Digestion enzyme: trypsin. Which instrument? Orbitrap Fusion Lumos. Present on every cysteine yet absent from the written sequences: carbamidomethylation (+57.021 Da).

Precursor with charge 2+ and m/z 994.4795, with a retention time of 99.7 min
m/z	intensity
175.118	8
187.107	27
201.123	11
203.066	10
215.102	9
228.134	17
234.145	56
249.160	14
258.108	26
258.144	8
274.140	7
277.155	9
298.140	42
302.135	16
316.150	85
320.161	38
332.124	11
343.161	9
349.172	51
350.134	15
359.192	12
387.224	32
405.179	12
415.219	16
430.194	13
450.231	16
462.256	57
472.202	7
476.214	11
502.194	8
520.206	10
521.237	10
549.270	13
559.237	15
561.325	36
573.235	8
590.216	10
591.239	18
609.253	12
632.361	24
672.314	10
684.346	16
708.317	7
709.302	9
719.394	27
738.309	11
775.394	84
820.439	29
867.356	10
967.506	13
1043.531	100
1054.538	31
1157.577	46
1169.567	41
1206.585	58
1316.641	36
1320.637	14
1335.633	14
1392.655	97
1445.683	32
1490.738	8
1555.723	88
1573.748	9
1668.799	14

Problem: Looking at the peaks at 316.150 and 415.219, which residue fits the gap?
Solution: A difference of 99.069 is observed; it matches valine (V), residue mass 99.068.

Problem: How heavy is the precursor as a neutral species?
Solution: Neutral mass: 1986.944 Da; formula: (m/z − 1.00728) × 2.

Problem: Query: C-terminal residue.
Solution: K (lysine).

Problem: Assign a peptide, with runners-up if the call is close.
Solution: ISDVQEFDSFTSAVIDSK, 99%

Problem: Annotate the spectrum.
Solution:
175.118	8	unassigned
187.107	27	internal DV-CO
201.123	11	b2
203.066	10	internal SD
215.102	9	internal DV
228.134	17	internal VQ
234.145	56	y2
249.160	14	unassigned
258.108	26	internal QE
258.144	8	internal SAV
274.140	7	unassigned
277.155	9	unassigned
298.140	42	b3-H2O
302.135	16	internal SDV
316.150	85	b3
320.161	38	unassigned
332.124	11	internal FDS-H2O
343.161	9	internal DVQ
349.172	51	y3
350.134	15	internal FDS
359.192	12	internal TSAV
387.224	32	a4
405.179	12	internal QEF
415.219	16	b4
430.194	13	internal SDVQ
450.231	16	unassigned
462.256	57	y4
472.202	7	internal DVQE
476.214	11	unassigned
502.194	8	unassigned
520.206	10	internal QEFD
521.237	10	unassigned
549.270	13	unassigned
559.237	15	unassigned
561.325	36	y5
573.235	8	unassigned
590.216	10	unassigned
591.239	18	unassigned
609.253	12	unassigned
632.361	24	y6
672.314	10	b6
684.346	16	unassigned
708.317	7	unassigned
709.302	9	unassigned
719.394	27	y7
738.309	11	unassigned
775.394	84	unassigned
820.439	29	y8
867.356	10	unassigned
967.506	13	y9
1043.531	100	unassigned
1054.538	31	y10
1157.577	46	unassigned
1169.567	41	y11
1206.585	58	unassigned
1316.641	36	y12
1320.637	14	unassigned
1335.633	14	unassigned
1392.655	97	unassigned
1445.683	32	y13
1490.738	8	unassigned
1555.723	88	y14-H2O
1573.748	9	y14
1668.799	14	unassigned
Further peaks fit a co-eluting peptide: AIAELGIYPAVDPLDSTSR (2+, m/z 994.52): y1 175.118, y4 450.231, y7 775.394, y11 1157.577, y12 1320.637